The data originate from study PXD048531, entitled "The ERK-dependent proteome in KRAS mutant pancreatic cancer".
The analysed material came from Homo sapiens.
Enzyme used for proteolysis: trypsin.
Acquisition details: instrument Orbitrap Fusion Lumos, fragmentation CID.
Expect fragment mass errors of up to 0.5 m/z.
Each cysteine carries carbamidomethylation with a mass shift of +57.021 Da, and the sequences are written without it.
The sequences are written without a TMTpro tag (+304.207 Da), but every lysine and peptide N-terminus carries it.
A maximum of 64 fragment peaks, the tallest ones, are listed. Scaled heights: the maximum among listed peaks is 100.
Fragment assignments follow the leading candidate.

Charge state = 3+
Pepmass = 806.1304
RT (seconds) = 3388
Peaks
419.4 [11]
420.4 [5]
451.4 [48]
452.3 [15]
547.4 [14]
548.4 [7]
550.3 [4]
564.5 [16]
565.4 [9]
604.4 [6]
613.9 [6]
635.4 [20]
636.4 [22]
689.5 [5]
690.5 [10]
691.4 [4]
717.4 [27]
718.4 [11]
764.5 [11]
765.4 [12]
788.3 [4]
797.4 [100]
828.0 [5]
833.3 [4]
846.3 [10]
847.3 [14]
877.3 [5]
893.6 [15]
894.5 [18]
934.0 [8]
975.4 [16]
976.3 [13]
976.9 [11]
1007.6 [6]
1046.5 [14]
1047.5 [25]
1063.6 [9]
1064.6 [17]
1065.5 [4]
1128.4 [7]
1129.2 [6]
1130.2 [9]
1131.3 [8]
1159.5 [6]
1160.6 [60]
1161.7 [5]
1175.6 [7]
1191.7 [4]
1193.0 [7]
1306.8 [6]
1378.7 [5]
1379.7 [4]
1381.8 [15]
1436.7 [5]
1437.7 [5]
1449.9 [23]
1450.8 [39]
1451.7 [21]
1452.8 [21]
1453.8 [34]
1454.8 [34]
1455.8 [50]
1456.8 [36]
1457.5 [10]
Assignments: y1 451.4; y7 2+ 547.4; b10 2+ 828.0; b12 2+ 934.0; b7-NH3 1306.8; y1 isotope 452.3
Top hit: ESGSEKPSEDVLVK
Reliability: 90%
Lower-ranked matches: -
Elemental formula: C87[13C]21H181N19[15N]6O35
Calculated mass: 2415.3679 Da
Precursor mass error: +0.6 ppm
Organism: Homo sapiens
Measured neutral mass: 2415.369 Da
Residues whose order the peaks leave open: E1-P7, S8-D10, V11-L12